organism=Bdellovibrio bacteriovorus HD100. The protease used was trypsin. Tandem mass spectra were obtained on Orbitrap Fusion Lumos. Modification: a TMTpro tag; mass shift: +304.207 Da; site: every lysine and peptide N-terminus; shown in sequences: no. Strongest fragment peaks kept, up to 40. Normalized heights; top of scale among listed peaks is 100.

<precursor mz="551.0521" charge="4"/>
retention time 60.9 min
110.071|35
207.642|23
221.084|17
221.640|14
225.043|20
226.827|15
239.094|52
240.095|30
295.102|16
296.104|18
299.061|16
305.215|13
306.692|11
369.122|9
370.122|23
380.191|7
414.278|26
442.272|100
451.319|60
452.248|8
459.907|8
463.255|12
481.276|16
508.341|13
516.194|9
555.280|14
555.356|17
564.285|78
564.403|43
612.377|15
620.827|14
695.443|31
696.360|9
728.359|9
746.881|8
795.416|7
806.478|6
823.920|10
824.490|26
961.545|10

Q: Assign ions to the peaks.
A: 451.319 y1 +K, 564.403 y2 +L, 695.443 y3 +M, 824.490 y4 +E, 961.545 y5 +H, 481.276 y5(2+), 696.360 y9(2+), 746.881 y10(2+) +T, 795.416 y11(2+) +P, 823.920 y12(2+) +G, 442.272 b1 +H, 221.640 b1(2+), 555.356 b2 +I, 612.377 b3 +G, 306.692 b3(2+), 463.255 b6(2+) +PTD, 564.285 b8(2+) +SD, 620.827 b9(2+) +I, 459.907 b10(3+) +H, 806.478 y4-H2O, 555.280 b8-H2O(2+), 414.278 a1, 380.191 int IHE, 516.194 int PTDSD, 110.071 imm H, 305.215 tag ion

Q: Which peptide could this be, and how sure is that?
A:
#1 HIGPTDSDIHEMLK (99%)

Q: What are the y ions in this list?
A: y1, y2, y3, y4, y5, y9, y10, y11 and y12.

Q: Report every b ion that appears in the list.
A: b1, b2, b3, b6, b8, b9 and b10.

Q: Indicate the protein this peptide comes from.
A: Glycine dehydrogenase (decarboxylating) (gcvP, Q6MPZ6), residues 16 to 29.